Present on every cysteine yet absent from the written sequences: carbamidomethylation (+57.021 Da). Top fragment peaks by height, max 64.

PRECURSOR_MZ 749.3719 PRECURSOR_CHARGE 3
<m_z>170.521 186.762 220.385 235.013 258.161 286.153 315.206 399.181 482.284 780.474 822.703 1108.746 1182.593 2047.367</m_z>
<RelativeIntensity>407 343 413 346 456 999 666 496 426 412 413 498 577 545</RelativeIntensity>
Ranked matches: {"VWVYCGNGKPSDLGGNNLPAK": "weak"}
Observed mass: 2245.094 Da
Peak identities:
258.161	a2
286.153	b2
315.206	y3
1182.593	y12

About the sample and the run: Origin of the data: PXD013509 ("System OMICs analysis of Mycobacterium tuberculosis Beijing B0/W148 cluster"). The sample was sourced from Mycobacterium tuberculosis. Digestion: trypsin. The instrument used was Q Exactive.